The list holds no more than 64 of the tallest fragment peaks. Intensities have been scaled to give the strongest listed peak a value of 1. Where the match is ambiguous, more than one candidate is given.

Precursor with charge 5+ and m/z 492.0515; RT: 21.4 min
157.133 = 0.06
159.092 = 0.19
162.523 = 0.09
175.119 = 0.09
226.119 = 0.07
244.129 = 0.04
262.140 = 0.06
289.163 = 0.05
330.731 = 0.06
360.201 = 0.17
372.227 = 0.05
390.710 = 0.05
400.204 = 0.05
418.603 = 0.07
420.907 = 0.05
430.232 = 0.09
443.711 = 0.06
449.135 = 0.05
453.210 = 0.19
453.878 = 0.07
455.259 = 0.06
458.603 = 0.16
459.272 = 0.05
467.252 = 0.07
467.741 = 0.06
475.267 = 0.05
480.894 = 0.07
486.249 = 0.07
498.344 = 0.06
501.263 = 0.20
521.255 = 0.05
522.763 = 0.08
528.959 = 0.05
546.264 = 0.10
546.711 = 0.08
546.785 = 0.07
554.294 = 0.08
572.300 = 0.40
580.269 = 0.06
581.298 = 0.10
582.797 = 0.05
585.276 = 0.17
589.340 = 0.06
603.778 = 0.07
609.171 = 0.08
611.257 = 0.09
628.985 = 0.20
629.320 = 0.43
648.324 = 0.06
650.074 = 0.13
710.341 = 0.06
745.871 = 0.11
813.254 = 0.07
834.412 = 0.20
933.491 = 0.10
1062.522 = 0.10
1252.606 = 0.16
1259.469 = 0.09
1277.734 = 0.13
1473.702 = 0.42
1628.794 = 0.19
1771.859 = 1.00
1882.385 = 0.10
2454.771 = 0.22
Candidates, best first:
* TKEAAALGSHGNSAVEVDKETVDK - 90%
PTMs: none
Calculated mass: 2455.2191 Da
Matched intensity: 50%
Bonds covered: 11 of 23
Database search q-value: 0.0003
Measured neutral mass: 2455.221 Da
Residues whose order the peaks leave open: T1-A4, G8-H10, G11-A14, K19-V22, D23-K24
Peak assignments: 244.129 y2-H2O, 262.140 y2, 360.201 y6²⁺, 430.232 b4, 467.252 y8²⁺, 501.263 b5, 522.763 y9-H2O²⁺, 554.294 b6-H2O, 572.300 b6, 581.298 y10²⁺, 628.985 y18³⁺, 629.320 y18³⁺ 13C, 648.324 b14²⁺, 745.871 y14²⁺, 834.412 y7, 933.491 y8, 1062.522 y9, 1473.702 y14-NH3, 1771.859 y17

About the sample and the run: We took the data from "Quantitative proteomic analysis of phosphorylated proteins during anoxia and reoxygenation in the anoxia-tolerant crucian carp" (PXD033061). Taxonomy: Carassius carassius. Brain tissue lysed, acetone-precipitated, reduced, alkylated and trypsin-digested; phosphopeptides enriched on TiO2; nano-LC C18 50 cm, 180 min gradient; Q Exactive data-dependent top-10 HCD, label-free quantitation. Conditions of this sample: material: brain; extract: phosphopeptides (TiO2 enrichment). Cleavage enzyme: trypsin. Instrument for these spectra: Q Exactive.